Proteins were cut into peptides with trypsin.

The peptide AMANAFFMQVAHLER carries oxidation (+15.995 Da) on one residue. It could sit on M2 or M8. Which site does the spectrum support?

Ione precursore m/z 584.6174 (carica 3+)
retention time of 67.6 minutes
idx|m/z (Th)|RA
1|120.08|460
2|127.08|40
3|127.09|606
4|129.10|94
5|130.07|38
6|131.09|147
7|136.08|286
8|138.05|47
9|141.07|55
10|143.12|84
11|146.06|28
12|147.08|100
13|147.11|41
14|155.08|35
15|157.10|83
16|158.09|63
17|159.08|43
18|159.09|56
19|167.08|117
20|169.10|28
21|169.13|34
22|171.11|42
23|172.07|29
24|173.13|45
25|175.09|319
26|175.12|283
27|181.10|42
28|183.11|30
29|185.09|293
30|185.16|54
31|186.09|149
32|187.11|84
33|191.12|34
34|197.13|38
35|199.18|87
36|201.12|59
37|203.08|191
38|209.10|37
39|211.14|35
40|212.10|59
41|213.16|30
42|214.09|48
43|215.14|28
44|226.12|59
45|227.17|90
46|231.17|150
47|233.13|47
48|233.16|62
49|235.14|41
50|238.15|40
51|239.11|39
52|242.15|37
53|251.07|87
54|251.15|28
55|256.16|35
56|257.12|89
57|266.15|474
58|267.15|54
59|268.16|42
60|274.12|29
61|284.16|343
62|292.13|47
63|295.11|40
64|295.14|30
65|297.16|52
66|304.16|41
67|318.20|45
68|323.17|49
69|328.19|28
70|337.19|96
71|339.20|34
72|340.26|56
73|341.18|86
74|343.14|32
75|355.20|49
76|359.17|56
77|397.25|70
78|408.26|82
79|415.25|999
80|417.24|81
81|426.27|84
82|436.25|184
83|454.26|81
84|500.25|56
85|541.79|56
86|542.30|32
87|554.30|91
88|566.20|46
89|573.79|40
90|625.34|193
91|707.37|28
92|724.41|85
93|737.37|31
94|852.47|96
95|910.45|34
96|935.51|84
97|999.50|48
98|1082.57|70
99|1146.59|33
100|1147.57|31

Position of the modification: M8. Written out: AMANAFFM[Oxidation]QVAHLER. Looking at b2 at 203.08, y8++ at 500.25 and y8 at 999.50, the match is with M8, not with M2.

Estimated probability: 99%
Assignments:
imm(F) 120.08
y1-NH3 158.09
a2 175.09
y1 175.12
b2 203.08
internal ANA 257.12
b3 274.12
y2 304.16
y3 417.24
y8++ 500.25
y9-CH4SO++ 541.79
y4 554.30
y9++ 573.79
y5 625.34
y6 724.41
y7 852.47
y8-CH4SO 935.51
y8 999.50
y9-CH4SO 1082.57
y9 1146.59